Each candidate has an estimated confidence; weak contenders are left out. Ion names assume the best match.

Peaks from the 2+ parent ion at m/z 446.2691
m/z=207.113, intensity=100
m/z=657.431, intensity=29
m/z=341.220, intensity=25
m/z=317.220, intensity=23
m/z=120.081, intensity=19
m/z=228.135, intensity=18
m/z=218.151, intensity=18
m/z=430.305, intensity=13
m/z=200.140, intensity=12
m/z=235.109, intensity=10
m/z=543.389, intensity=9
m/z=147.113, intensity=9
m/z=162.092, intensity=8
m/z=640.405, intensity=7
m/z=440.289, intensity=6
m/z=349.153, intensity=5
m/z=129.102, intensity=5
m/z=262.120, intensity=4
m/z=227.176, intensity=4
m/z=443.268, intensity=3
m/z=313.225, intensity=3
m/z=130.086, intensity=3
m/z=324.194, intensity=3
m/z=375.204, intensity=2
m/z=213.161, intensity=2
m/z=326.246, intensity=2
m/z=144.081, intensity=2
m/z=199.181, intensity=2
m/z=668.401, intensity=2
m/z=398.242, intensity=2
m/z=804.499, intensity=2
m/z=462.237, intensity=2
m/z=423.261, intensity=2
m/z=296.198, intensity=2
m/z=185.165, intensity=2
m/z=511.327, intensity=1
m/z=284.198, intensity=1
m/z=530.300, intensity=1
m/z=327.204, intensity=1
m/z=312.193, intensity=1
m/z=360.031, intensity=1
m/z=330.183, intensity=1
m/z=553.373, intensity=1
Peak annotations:
mz,ion
147.11,y1 +K
218.15,y2 +A
317.22,y3 +V
430.31,y4 +I
543.39,y5 +L
657.43,y6 +N
804.50,y7 +F
235.11,b2 +SF
349.15,b3 +N
462.24,b4 +L
129.10,y1-H2O
130.09,y1-NH3
200.14,y2-H2O
640.41,y6-NH3
207.11,a2
185.17,int IV-CO
199.18,int LI-CO
213.16,int IV
227.18,int LI
228.14,int NL
262.12,int FN
284.20,int IVA
326.25,int LIV
341.22,int NLI
375.20,int FNL
440.29,int NLIV
120.08,F immonium
Peptide: SFNLIVAK (confident)
Molecular formula: C42H70N10O11 | Calculated monoisotopic mass: 890.5226 Da | Precursor error: +1.2 ppm | Explained intensity: 90% | From protein: Carnitine O-palmitoyltransferase 2, mitochondrial (Cpt2, P52825) | Residues: 355-362 | Species: Mus musculus | Precursor neutral mass: 890.524 Da | Stretches of unproven order: none

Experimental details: The specimen is from Mus musculus. Experimental condition: material: liver; extract: carbamyl-lysine peptide immunoenrichment. enzyme=trypsin. Acquisition details: instrument Orbitrap Fusion Lumos, fragmentation HCD.